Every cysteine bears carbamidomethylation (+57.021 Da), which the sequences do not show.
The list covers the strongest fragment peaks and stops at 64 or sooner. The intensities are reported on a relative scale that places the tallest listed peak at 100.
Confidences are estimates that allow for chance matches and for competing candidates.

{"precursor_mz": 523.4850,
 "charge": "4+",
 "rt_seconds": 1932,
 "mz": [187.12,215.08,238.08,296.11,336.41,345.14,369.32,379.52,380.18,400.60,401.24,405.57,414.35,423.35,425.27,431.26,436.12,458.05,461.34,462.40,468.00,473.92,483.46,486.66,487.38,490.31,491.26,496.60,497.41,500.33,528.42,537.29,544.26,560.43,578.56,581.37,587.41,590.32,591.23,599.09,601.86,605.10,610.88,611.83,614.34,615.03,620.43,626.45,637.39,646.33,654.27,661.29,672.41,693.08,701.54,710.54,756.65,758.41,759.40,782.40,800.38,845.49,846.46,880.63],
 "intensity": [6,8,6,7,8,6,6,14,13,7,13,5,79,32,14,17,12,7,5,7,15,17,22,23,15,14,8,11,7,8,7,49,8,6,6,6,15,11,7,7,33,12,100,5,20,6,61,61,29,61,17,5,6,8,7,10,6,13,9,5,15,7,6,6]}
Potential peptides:
#1 LTVDDQQAM(ox)TGQMAGDHTR	near certain
Mods: oxidation on M9
Elemental formula: C82H135N27O33S2
Theoretical neutral mass: 2089.9157 Da
Error: -2.3 ppm
Bonds covered: 7 of 18
Order not fixed by the main ion series: L1-T2, V3-D5, G11-R19
Matched peaks: a2 187.12; b2 215.08; b3-H2O 296.11; y12³⁺ 431.26; y9²⁺ 486.66; y10²⁺ 537.29; b5 544.26; b10²⁺ 560.43; y11-H2O²⁺ 601.86; y11²⁺ 610.88; y17³⁺ 626.45; y12-H2O²⁺ 637.39; y12²⁺ 646.33; b6-H2O or y18-H2O³⁺ 654.27; b6 672.41; y13²⁺ 710.54; b7 800.38

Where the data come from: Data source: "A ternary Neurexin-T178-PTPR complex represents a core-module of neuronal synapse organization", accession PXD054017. The study covers Mus musculus and Rattus norvegicus. Multi-epitope affinity purifications with many antibodies against synaptic proteins, using solubilized mouse brain membranes, were analysed by label-free MS to map trans-synaptic protein networks; IgG and target-knockout APs serve as negative controls. Knockdown of the tetraspanin T178B in cultured neurons tested its role in the Neurexin-T178-PTPR core module. Recorded for this sample: material: brain membrane fraction; treatment: affinity purification with anti-NRX1A; method: Orbitrap Elite, CID top10. Proteolysis: trypsin. Fragmentation used: CID. Fragment m/z values are accurate only to about 0.5.